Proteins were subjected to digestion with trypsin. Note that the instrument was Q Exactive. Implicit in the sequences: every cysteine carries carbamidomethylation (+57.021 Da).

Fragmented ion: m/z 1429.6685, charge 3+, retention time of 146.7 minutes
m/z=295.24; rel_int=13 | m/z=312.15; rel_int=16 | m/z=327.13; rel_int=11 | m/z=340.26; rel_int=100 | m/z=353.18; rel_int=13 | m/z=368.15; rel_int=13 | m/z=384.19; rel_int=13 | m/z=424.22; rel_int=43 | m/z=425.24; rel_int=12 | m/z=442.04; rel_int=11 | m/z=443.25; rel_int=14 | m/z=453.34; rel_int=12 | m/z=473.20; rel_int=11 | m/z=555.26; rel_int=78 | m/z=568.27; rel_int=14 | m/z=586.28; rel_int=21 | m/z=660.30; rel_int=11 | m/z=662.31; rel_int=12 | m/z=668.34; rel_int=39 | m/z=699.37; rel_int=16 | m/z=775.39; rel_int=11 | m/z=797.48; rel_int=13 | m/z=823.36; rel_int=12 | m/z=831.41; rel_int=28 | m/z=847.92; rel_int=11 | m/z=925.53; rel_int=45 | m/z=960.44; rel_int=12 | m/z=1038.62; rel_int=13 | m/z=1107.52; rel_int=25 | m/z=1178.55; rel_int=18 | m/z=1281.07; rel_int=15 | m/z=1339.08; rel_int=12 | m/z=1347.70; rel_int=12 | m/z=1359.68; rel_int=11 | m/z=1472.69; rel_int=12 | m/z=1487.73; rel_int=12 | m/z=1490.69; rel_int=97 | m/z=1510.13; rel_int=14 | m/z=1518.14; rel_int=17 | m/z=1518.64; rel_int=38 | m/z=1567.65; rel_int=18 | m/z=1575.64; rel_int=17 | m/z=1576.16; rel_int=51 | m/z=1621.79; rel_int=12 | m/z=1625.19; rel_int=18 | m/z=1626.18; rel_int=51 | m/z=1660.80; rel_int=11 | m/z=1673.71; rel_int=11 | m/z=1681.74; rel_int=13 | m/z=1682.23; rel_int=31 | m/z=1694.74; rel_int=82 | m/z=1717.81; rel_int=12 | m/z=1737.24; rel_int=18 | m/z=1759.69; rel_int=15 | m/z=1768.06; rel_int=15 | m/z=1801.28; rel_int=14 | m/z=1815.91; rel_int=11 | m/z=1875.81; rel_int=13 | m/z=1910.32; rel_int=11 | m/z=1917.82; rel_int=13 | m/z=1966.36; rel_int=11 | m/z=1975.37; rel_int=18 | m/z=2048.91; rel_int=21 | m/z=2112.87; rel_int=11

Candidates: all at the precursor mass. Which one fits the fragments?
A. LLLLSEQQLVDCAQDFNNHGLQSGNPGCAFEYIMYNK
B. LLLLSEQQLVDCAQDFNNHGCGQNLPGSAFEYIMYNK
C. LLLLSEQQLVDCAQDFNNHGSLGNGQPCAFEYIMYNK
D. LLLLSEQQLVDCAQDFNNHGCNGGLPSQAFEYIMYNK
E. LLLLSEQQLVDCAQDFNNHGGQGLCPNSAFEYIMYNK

The answer is LLLLSEQQLVDCAQDFNNHGCNGGLPSQAFEYIMYNK, option D.

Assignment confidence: 0.99
Marked peaks: 424.22 y3, 555.26 y4, 668.34 y5, 831.41 y6, 960.44 y7, 1107.52 y8, 1178.55 y9, 1490.69 y12, 1660.80 y14, 1717.81 y15, 2048.91 y18, 1281.07 y22^2, 1518.14 y26^2, 1575.64 y27^2, 1625.19 y28^2, 1681.74 y29^2, 1917.82 y33^2, 340.26 b3, 453.34 b4, 797.48 b7, 925.53 b8, 1038.62 b9, 1472.69 y12-H2O, 1737.24 y30-NH3^2, 1801.28 y31-NH3^2, 384.19 PSQA internal, 443.25 LLSE internal, 473.20 SEQQ internal, 660.30 PSQAFE internal, 1518.64 y26^2 13C, 1682.23 y29^2 13C